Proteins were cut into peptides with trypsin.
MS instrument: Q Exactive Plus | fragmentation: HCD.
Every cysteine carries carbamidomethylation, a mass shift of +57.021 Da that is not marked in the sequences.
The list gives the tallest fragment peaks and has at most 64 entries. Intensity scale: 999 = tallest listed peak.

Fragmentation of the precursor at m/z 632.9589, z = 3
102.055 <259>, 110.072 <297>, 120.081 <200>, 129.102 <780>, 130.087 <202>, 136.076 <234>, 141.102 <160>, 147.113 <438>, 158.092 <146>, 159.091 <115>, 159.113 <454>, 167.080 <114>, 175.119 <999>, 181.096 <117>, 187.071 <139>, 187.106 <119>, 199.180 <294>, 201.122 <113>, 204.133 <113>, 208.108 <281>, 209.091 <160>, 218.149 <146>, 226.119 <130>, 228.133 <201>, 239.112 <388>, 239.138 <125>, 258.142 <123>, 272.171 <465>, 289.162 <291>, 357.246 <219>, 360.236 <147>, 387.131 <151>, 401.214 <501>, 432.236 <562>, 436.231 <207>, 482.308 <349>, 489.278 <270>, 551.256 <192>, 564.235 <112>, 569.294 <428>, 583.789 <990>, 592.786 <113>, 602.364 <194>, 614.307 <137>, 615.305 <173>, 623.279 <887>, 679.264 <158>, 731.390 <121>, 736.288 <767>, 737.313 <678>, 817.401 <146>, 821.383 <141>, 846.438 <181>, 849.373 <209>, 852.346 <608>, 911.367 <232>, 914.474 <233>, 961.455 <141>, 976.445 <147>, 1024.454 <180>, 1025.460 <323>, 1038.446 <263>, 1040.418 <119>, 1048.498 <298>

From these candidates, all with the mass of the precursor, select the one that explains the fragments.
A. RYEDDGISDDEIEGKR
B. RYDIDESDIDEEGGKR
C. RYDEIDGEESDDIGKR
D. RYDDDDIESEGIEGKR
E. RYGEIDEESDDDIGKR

Choice A (RYEDDGISDDEIEGKR). Matched b and y ions: 12 for A, 2 for B, 5 for C, 4 for D and 2 for E.

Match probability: 99%
Peaks accounted for:
- 175.119: y1
- 360.236: y3
- 489.278: y4
- 602.364: y5
- 731.390: y6
- 846.438: y7
- 961.455: y8
- 1048.498: y9
- 564.235: b4
- 679.264: b5
- 736.288: b6
- 849.373: b7
- 158.092: y1-17
- 821.383: a7
- 258.142: internal GIS
- 102.055: imm(E)
- 136.076: imm(Y)